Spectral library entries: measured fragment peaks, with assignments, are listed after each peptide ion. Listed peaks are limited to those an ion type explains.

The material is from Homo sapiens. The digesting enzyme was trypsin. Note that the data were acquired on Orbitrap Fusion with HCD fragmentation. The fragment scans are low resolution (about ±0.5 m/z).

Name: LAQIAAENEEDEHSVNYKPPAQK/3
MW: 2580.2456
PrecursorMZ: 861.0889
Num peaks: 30
129.08 9 y1-H2O
157.06 18 a2 or b3^2
185.13 33 b2
296.15 10 b3-NH3
313.15 86 b3
398.30 7 a4
426.28 13 b4
443.25 13 y4
469.31 5 a5
480.34 6 b5-NH3
497.31 13 b5
522.33 8 y5-H2O
540.32 93 y5
541.31 31 y5+i
568.43 5 b6
668.44 8 y6
821.55 13 y14^2
886.19 9 y15^2
934.14 6 y16-H2O^2
943.21 15 y16^2
945.59 12 y8
946.55 8 y8+i
1007.84 27 y17^2
1043.24 57 y18^2
1078.81 100 y19^2
1131.55 8 y10
1135.38 38 y20^2
1199.35 9 y21^2
1235.05 6 y22^2
1268.74 7 y11
P(correct): 0.99

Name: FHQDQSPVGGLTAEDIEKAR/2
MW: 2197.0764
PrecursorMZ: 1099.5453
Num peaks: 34
175.12 61 y1
246.13 13 y2
257.24 15 a2
268.12 16 b2-NH3
285.12 95 b2
374.20 22 y3
413.18 41 b3
414.20 11 b3+i
503.27 16 y4
528.21 48 b4
529.33 20 b4+i
616.35 40 y5
639.34 9 b5-NH3
656.30 23 b5
731.46 11 y6
743.33 55 b6
860.56 17 y7
939.44 22 b8
948.71 20 y18-H2O^2
957.71 38 y18^2
1032.67 64 y9
1090.63 100 p-H2O^2
1149.57 23 b11-NH3
1166.49 15 b11
1202.58 19 y11
1203.72 12 y11+i
1259.66 44 y12
1260.63 20 y12+i
1455.80 68 y14
1456.83 36 y14+i
1542.81 23 y15
1543.88 21 y15+i
1670.93 10 y16
1785.77 10 y17
P(correct): 0.99